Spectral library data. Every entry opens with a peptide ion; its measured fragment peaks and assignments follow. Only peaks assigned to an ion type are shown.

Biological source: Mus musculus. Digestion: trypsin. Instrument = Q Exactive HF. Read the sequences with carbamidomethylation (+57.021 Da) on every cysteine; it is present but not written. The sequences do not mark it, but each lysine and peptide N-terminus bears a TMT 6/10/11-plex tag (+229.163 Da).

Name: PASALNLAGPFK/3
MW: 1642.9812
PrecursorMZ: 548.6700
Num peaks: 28
120.081 11 immonium F
155.082 12 int GP
157.134 4 int AL-28
185.129 1 int AL
200.140 5 int LN-28
228.135 10 int LN
230.171 52 cleaved tag
310.703 14 y3^2
370.265 5 a2
376.276 69 y1
398.261 15 b2
457.299 5 a3
467.282 11 b3-18
485.293 32 b3
523.345 58 y2
528.335 13 a4
538.320 11 b4-18
556.330 93 b4
620.398 31 y3
641.420 8 a5
669.414 58 b5
677.420 44 y4
748.456 16 y5
755.463 15 a6
783.458 100 b6
868.549 1 a7
896.542 8 b7
967.577 3 b8
How sure: 99%

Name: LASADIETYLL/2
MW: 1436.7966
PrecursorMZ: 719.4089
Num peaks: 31
102.056 8 immonium E
136.076 61 immonium Y
187.071 1 int AD
213.087 11 int ET-18
230.114 2 int ASA
230.171 10 cleaved tag
231.098 1 int ET
237.124 5 int TY-28
243.134 2 int IE
245.186 4 y2
265.119 2 int TY
274.103 1 int SAD
315.260 3 a1
343.255 9 b1
386.297 1 a2
414.292 9 b2
473.329 1 a3
483.313 1 b3-18
501.324 10 b3
544.367 2 a4
554.351 2 b4-18
572.361 9 b4
669.378 2 b5-18
687.389 100 b5
772.479 2 a6
800.473 24 b6
901.520 2 a7
929.516 20 b7
1002.563 2 a8
1012.553 21 b8-18
1030.563 5 b8
How sure: 99%

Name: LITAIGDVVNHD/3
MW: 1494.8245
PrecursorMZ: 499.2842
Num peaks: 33
110.072 55 immonium H
173.056 4 int GD
187.108 12 int DV-28
215.103 4 int DV
224.114 5 int NH-28
230.170 39 cleaved tag
252.109 24 int NH
253.093 16 y2-18
271.104 60 y2
272.124 16 int GDV
286.140 4 int IGD
315.259 25 a1
343.254 76 b1
351.177 6 int VNH
367.136 3 y3-18
368.120 24 y3-17
385.147 26 y3
428.343 11 a2
456.338 61 b2
467.188 13 y4-17
484.215 12 y4
529.392 7 a3
539.376 60 b3-18
557.386 100 b3
566.256 3 y5-17
583.284 7 y5
600.429 18 a4
610.413 27 b4-18
628.423 72 b4
738.306 6 y7-17
741.506 4 b5
755.333 8 y7
913.557 8 b7
How sure: 99%

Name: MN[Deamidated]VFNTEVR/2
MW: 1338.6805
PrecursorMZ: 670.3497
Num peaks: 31
102.056 12 immonium E
112.088 7 immonium R-17
120.081 24 immonium F
158.093 17 y1-17
175.119 61 y1
198.088 6 int NT-18
216.098 9 int NT
230.171 100 cleaved tag
231.098 6 int TE
257.161 12 y2-17
262.119 8 int FN
274.188 57 y2
333.216 18 a1
361.211 22 b1
363.167 5 int FNT
403.230 4 y3
476.239 95 b2
504.279 4 y4
575.307 28 b3
601.296 5 y5-17
618.322 3 y5
722.376 16 b4
765.391 8 y6
836.419 11 b5
847.437 4 y7-17
864.459 69 y7
919.457 4 b6-18
937.464 4 b6
962.458 6 y8-17
979.485 22 y8
1066.511 6 b7
How sure: 99%

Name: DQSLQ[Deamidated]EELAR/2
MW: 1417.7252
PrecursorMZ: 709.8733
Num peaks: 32
101.071 7 immonium Q
102.056 20 immonium E
112.088 6 immonium R-17
158.092 18 y1-17
175.119 60 y1
229.130 12 y2-17
230.170 100 cleaved tag
241.082 7 int Q[Deamidated]E-18
243.135 6 int LQ[Deamidated]
246.156 9 y2
259.093 10 int Q[Deamidated]E
342.214 5 y3-17
345.197 29 b1
359.240 17 y3
445.260 6 a2
473.256 13 b2
488.283 14 y4
542.280 5 b3-18
560.289 26 b3
617.324 13 y5
645.378 16 a4
673.374 28 b4
746.366 6 y6
802.415 30 b5
859.458 10 y7
931.457 23 b6
946.489 8 y8
1032.504 8 a7
1056.538 7 y9-18
1057.522 11 y9-17
1060.501 29 b7
1074.544 19 y9
How sure: 99%